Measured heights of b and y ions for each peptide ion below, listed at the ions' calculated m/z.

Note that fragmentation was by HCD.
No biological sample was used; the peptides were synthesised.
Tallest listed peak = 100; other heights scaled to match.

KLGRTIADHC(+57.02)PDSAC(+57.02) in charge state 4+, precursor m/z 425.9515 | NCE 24
(179.048; 100) y1
(242.186; 1) b2
(250.086; 4) y2
(331.526; 2) b9+++
(384.870; 5) b10+++
(417.221; 4) b11+++
(428.256; 2) b8++
(455.563; 34) b12+++
(484.574; 74) b13+++
(496.785; 9) b9++
(508.253; 26) b14+++
(576.801; 27) b10++
(682.841; 11) b12++
(726.357; 33) b13++
(855.505; 2) b8

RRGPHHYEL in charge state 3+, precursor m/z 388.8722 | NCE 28
(132.102; 11) y1
(302.675; 22) b5++
(371.204; 100) b6++
(452.736; 21) b7++
(517.257; 28) b8++

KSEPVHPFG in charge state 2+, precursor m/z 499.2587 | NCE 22
(216.134; 5) b2
(223.108; 3) y2
(320.160; 100) y3
(327.174; 2) y6++
(339.682; 6) b6++
(345.177; 12) b3
(388.208; 7) b7++
(457.219; 7) y4
(461.743; 40) b8++
(541.298; 6) b5
(653.341; 23) y6
(678.357; 91) b6
(775.410; 1) b7
(782.383; 10) y7
(869.415; 54) y8

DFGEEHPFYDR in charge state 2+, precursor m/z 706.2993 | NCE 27
(175.119; 15) y1
(263.103; 9) b2
(290.146; 4) y2
(320.124; 8) b3
(349.169; 1) y5++
(417.698; 11) y6++
(449.167; 6) b4
(453.209; 4) y3
(482.220; 5) y7++
(546.741; 4) y8++
(575.252; 30) y9++
(578.209; 5) b5
(600.278; 5) y4
(648.786; 40) y10++
(697.330; 100) y5
(715.268; 31) b6
(812.321; 1) b7
(834.389; 25) y6
(959.389; 3) b8
(963.432; 13) y7
(1092.474; 3) y8
(1122.453; 3) b9
(1149.496; 12) y9
(1237.480; 6) b10

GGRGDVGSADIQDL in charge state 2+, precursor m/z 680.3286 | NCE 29
(132.102; 12) y1
(247.129; 23) y2
(271.151; 2) b3
(328.173; 1) b4
(343.664; 2) b8++
(375.187; 21) y3
(379.183; 2) b9++
(436.696; 45) b10++
(443.200; 10) b5
(488.271; 2) y4
(493.239; 10) b11++
(542.268; 15) b6
(557.268; 6) b12++
(599.290; 8) b7
(603.298; 1) y5
(614.781; 12) b13++
(674.336; 1) y6
(686.322; 11) b8
(757.359; 19) b9
(818.389; 1) y8
(872.386; 100) b10
(917.457; 1) y9
(985.470; 47) b11
(1113.528; 20) b12
(1228.555; 5) b13

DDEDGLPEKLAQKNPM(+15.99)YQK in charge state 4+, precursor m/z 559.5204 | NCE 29
(147.113; 18) y1
(231.061; 32) b2
(275.171; 2) y2
(341.665; 9) y5++
(360.104; 21) b3
(398.687; 2) y6++
(438.235; 3) y3
(455.583; 3) y11+++
(462.734; 4) y7++
(475.131; 5) b4
(498.598; 1) y12+++
(526.763; 6) y8++
(530.948; 100) y13+++
(532.152; 2) b5
(562.282; 13) y9++
(568.643; 6) y14+++
(587.650; 23) y15+++
(618.824; 10) y10++
(625.993; 78) y16+++
(645.236; 4) b6
(669.007; 23) y17+++
(682.323; 24) y5
(682.871; 8) y11++
(707.349; 7) y18+++
(747.393; 5) y12++
(795.919; 64) y13++
(852.461; 2) y14++
(880.972; 3) y15++
(924.461; 3) y7
(938.485; 4) y16++
(1123.556; 2) y9
(1236.641; 1) y10

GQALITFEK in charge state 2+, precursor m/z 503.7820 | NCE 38
(147.113; 100) y1
(186.087; 67) b2
(257.124; 26) b3
(276.155; 20) y2
(423.224; 21) y3
(524.271; 38) y4
(637.356; 27) y5
(750.440; 18) y6
(821.477; 25) y7

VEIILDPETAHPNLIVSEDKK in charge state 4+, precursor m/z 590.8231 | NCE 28
(138.108; 1) y2++
(147.113; 3) y1
(229.118; 100) b2
(275.208; 13) y2
(303.658; 1) y5++
(342.202; 46) b3
(353.193; 3) y6++
(390.235; 3) y3
(455.286; 20) b4
(519.277; 2) y4
(559.965; 70) y15+++
(568.370; 4) b5
(571.824; 6) y10++
(598.307; 14) y16+++
(606.309; 15) y5
(636.002; 5) y17+++
(640.354; 4) y11++
(658.348; 2) b12++
(673.697; 5) y18+++
(675.872; 2) y12++
(683.397; 4) b6
(705.378; 18) y6
(711.391; 5) y19+++
(715.370; 2) b13++
(726.396; 11) y13++
(771.912; 4) b14++
(790.918; 7) y14++
(818.462; 2) y7
(828.454; 1) b15++
(839.444; 91) y15++
(896.957; 52) y16++
(953.499; 60) y17++
(1010.042; 8) y18++
(1010.540; 7) b9
(1142.642; 7) y10
(1279.700; 1) y11

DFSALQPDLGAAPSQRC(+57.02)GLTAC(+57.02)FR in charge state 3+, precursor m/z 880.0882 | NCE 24
(175.119; 1) y1
(263.103; 5) b2
(350.135; 4) b3
(421.172; 9) b4
(534.256; 13) b5
(662.314; 7) b6
(726.845; 6) y12++
(762.364; 3) y13++
(797.883; 3) y14++
(826.393; 9) y15++
(827.913; 1) b16++
(882.935; 8) y16++
(940.449; 3) y17++
(987.478; 1) b9
(988.975; 100) y18++
(1044.500; 8) b10
(1053.004; 20) y19++
(1109.546; 9) y20++
(1140.540; 1) y9
(1145.065; 3) y21++
(1188.581; 4) y22++

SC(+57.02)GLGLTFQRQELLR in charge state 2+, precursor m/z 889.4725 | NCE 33
(175.119; 100) y1
(248.070; 21) b2
(288.203; 8) y2
(305.091; 47) b3
(401.287; 34) y3
(418.175; 10) b4
(471.778; 8) y7++
(475.197; 10) b5
(530.330; 9) y4
(588.281; 7) b6
(595.836; 12) y9++
(658.388; 19) y5
(680.888; 10) y11++
(689.329; 12) b7
(689.333; 12) b12++
(737.430; 8) y12++
(745.875; 7) b13++
(765.941; 12) y13++
(1120.557; 8) b10
(1377.658; 24) b12
(1490.742; 9) b13
(1603.826; 33) b14

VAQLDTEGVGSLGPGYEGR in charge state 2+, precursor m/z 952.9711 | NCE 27
(171.113; 8) b2
(175.119; 4) y1
(232.140; 17) y2
(299.171; 47) b3
(361.183; 15) y3
(412.255; 11) b4
(524.246; 4) y4
(527.282; 12) b5
(581.268; 4) y5
(628.330; 7) b6
(678.321; 34) y6
(735.342; 73) y7
(757.373; 11) b7
(803.889; 2) y16++
(814.394; 14) b8
(848.426; 20) y8
(867.918; 7) y17++
(903.437; 2) y18++
(913.463; 16) b9
(935.458; 26) y9
(970.484; 7) b10
(992.480; 100) y10
(1057.516; 3) b11
(1091.548; 14) y11
(1148.569; 55) y12
(1170.600; 3) b12
(1227.622; 3) b13
(1277.612; 23) y13
(1378.660; 26) y14
(1493.687; 36) y15
(1606.771; 17) y16

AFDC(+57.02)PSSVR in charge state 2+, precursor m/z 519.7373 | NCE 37
(175.119; 23) y1
(219.113; 23) b2
(273.156; 3) y5++
(274.187; 3) y2
(334.140; 5) b3
(353.171; 9) y6++
(361.219; 4) y3
(448.251; 4) y4
(545.304; 100) y5
(705.335; 54) y6
(820.362; 58) y7

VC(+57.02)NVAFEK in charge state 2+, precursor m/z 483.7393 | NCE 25
(147.113; 8) y1
(260.106; 45) b2
(276.155; 7) y2
(354.190; 1) y6++
(374.149; 12) b3
(423.224; 13) y3
(434.205; 34) y7++
(473.218; 5) b4
(494.261; 26) y4
(544.255; 2) b5
(593.329; 15) y5
(691.323; 2) b6
(707.372; 100) y6
(820.366; 1) b7
(867.403; 69) y7